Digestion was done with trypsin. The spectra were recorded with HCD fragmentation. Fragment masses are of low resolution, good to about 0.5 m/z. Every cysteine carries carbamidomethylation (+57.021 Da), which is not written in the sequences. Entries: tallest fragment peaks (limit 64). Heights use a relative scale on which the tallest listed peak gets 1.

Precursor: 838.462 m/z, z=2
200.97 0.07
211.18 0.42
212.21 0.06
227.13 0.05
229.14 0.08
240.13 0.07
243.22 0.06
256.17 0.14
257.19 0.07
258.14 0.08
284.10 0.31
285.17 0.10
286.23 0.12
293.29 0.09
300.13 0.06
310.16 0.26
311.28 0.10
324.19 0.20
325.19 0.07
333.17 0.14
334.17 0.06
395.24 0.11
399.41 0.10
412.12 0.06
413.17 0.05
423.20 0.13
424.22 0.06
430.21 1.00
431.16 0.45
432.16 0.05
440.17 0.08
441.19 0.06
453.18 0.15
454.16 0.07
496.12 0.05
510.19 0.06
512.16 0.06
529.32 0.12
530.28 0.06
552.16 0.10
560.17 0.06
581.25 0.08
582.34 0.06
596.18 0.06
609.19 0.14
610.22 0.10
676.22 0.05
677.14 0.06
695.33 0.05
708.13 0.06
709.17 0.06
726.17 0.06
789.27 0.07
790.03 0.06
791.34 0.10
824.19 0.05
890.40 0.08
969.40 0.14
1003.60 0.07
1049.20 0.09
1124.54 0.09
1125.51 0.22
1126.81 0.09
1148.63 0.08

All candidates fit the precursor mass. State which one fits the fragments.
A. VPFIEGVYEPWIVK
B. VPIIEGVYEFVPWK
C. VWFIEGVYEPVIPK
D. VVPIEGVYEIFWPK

B = VPIIEGVYEFVPWK. Number of matched b and y ions: 2 for A, 11 for B, 3 for C and 2 for D.

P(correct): 0.99
Peak identities: y3 (430.21) | b3 (310.16) | b6 (609.19) | y2 (333.17) | b4 (423.20) | y4 (529.32) | a4 (395.24) | b5 (552.16) | y9 (1124.54) | a6 (581.25) | y4-17 (512.16) | y3-18 (412.12) | y5 (676.22)